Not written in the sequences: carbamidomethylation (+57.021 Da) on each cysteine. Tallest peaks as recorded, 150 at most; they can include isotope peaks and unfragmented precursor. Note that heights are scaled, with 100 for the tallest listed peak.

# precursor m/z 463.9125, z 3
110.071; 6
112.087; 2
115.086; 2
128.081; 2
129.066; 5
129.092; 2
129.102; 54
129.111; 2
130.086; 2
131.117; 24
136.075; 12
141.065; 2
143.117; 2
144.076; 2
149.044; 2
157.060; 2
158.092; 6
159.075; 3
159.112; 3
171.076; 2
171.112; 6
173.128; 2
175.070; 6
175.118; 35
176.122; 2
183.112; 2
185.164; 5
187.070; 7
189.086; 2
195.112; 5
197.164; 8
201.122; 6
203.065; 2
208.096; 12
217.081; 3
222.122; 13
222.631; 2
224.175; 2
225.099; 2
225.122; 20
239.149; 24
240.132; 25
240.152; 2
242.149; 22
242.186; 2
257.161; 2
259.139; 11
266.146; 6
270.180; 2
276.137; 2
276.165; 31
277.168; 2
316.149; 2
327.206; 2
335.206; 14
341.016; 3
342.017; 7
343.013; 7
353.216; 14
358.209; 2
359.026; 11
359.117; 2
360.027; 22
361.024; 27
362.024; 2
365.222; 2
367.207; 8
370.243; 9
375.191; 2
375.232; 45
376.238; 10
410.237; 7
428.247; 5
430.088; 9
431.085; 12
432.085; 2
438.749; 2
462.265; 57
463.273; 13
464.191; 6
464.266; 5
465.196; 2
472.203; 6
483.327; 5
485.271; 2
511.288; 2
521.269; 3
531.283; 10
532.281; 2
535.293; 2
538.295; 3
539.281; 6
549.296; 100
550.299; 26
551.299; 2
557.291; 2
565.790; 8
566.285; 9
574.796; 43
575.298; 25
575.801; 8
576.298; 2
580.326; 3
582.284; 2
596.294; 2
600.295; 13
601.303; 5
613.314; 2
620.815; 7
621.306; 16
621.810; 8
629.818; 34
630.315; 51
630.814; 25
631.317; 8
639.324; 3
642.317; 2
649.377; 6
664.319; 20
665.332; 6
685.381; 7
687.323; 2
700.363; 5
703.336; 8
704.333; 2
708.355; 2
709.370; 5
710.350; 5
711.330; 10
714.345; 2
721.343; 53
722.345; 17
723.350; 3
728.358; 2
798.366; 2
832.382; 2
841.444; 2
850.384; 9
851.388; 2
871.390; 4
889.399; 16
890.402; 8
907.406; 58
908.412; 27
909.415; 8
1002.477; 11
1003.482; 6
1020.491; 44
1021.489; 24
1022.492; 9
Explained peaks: 175.12 y1 +R | 276.17 y2 +T | 375.23 y3 +V | 462.27 y4 +S | 549.30 y5 +S | 664.32 y6 +D | 721.34 y7 +G | 850.38 y8 +E | 907.41 y9 +G | 1020.49 y10 +L | 574.80 y11^2+ +K | 242.15 b2 +LQ | 370.24 b3 +K | 483.33 b4 +L | 841.44 b8 | 158.09 y1-17 | 259.14 y2-17 | 358.21 y3-17 | 222.63 y4-18^2+ | 531.28 y5-18 | 266.15 y5-18^2+ | 703.34 y7-18 | 832.38 y8-18 | 889.40 y9-18 | 1002.48 y10-18 | 565.79 y11-18^2+ | 566.29 y11-17^2+ | 629.82 y12-18^2+ | 630.32 y12-17^2+ | 225.12 b2-17 | 353.22 b3-17 | 143.12 LG-28 internal | 157.06 SS-18 internal | 159.08 GE-28 internal | 171.11 LG internal | 173.13 VT-28 internal | 175.07 SS internal | 183.11 VT-18 internal | 187.07 GE internal | 201.12 VT internal | 203.07 DS internal | 242.19 KL internal | 257.16 QK internal | 359.12 GEGD internal | 428.25 KLGE internal | 112.09 immonium R-17 | 129.11 immonium R | 176.12 y1 M+1 | 277.17 y2 M+1 | 376.24 y3 M+1 | 463.27 y4 M+1 | 532.28 y5-18 M+1 | 550.30 y5 M+1 | 551.30 y5 M+2 | 575.30 y11^2+ M+1 | 575.80 y11^2+ M+2 | 576.30 y11^2+ M+3 | 630.81 y12-17^2+ M+1 | 631.32 y12-17^2+ M+2 | 722.35 y7 M+1 | 723.35 y7 M+2 | 851.39 y8 M+1 | 890.40 y9-18 M+1 | 908.41 y9 M+1 | 909.42 y9 M+2 | 1003.48 y10-18 M+1 | 1021.49 y10 M+1 | 1022.49 y10 M+2
Top hit: LQKLGEGDSSVTR, very strong
Mass error: -7.4 ppm
Protein: Sorting nexin-32 (SNX32, Q86XE0)
Precursor neutral mass: 1388.716 Da
Residues whose order the peaks leave open: L1-Q2

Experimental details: The sample originates from Homo sapiens. Proteins were subjected to digestion with trypsin. These are HCD spectra.